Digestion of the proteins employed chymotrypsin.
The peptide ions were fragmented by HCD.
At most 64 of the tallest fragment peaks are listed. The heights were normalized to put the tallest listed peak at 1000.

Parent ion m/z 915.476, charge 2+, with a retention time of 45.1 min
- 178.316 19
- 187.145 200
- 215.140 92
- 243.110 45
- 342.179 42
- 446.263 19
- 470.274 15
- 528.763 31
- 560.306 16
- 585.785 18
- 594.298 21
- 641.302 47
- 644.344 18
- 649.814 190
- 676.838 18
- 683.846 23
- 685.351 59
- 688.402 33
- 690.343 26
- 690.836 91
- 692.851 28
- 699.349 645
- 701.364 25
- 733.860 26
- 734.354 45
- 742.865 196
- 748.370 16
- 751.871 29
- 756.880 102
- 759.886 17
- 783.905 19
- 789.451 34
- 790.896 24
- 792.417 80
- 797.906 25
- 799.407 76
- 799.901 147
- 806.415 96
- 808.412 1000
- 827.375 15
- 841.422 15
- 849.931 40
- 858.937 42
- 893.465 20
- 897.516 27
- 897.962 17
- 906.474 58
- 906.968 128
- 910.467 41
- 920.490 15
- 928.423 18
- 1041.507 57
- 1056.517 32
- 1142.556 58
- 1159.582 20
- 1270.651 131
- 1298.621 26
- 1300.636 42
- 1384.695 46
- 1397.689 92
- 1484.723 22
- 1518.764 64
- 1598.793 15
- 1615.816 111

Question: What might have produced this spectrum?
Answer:
- TLPPSREEMTKNQVSL, probability 99%

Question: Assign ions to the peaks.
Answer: 446.263: y4, 560.306: y5, 688.402: y6, 789.451: y7, 920.490: y8, 1518.764: y13, 759.886: y13++, 1615.816: y14, 808.412: y14++, 215.140: b2, 910.467: b8, 1041.507: b9, 1142.556: b10, 1270.651: b11, 1384.695: b12, 692.851: b12++, 756.880: b13++, 806.415: b14++, 849.931: b15++, 1598.793: y14-NH3, 799.407: y14-H2O++, 799.901: y14-NH3++, 683.846: b12-H2O++, 748.370: b13-NH3++, 797.906: b14-NH3++, 841.422: b15-NH3++, 187.145: a2, 906.474: precursor-H2O++, 906.968: precursor-NH3++, 243.110: int(NQ), 342.179: int(NQV), 470.274: int(KNQV)